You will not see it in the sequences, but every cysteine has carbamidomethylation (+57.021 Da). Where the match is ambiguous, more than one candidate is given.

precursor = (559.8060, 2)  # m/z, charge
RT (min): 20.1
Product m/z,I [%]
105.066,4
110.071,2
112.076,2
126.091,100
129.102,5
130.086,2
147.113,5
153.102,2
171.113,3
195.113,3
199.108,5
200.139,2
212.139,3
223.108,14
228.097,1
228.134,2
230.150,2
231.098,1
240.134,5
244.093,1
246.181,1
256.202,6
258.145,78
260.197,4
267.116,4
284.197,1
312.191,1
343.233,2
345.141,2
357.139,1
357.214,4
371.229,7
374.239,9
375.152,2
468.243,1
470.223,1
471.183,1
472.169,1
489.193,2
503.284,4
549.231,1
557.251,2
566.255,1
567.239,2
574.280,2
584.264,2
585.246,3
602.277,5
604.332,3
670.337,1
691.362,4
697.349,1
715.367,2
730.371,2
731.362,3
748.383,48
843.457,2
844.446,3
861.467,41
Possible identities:
  SK(+42.01)IGSTENLK - 90%
PTMs: acetylation on K2; Mass error: -0.4 ppm; Matched intensity: 83%; Bond coverage: 8 of 9; Observed mass: 1117.597 Da; Residues the ladder does not order: S1-K2
Peak labels: 126.091: K(ac)-NH3 immonium, 129.102: y1-H2O, 130.086: y1-NH3, 147.113: y1, 171.113: internal IG, 200.139: internal NL-CO, 228.134: internal NL, 230.150: a2, 231.098: internal TE, 240.134: b2-H2O, 244.093: internal EN, 256.202: internal K(+42.01)I-CO, 258.145: b2, 260.197: y2, 284.197: internal K(+42.01)I, 343.233: a3, 345.141: internal TEN, 357.214: y3-NH3, 371.229: b3, 374.239: y3, 375.152: internal GSTE, 503.284: y4, 604.332: y5, 691.362: y6, 730.371: y7-H2O, 731.362: y7-NH3, 748.383: y7, 843.457: y8-H2O, 844.446: y8-NH3, 861.467: y8

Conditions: The analysed material came from Homo sapiens. Proteolysis: trypsin. Instrument: Q Exactive.